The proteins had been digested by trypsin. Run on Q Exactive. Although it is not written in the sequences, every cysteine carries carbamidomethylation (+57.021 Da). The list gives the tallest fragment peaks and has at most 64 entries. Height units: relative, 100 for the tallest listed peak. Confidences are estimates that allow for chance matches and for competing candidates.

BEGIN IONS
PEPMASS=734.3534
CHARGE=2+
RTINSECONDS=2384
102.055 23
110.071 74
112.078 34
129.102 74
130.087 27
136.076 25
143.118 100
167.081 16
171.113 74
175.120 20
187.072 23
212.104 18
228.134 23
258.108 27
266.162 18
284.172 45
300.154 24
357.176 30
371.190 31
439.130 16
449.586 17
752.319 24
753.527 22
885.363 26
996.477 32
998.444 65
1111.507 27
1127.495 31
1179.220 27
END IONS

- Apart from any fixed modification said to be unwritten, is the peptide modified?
  None.

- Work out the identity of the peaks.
  284.17 → y2 +HK
885.36 → y6
998.44 → y7 +L
171.11 → b2 +VA
228.13 → b3 +G
357.18 → b4 +E
129.10 → y1-H2O
130.09 → y1-NH3
266.16 → y2-H2O
143.12 → a2
187.07 → GE internal
258.11 → AGE internal
300.15 → GEL internal
371.19 → AGEL internal
439.13 → CDY internal
102.06 → immonium E
110.07 → immonium H
136.08 → immonium Y

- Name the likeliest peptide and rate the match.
  VAGELLCDYYHK - confident

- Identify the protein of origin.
  Threonine dehydrogenase (kbl, S6A928, Treponema pedis), residues 149 to 160.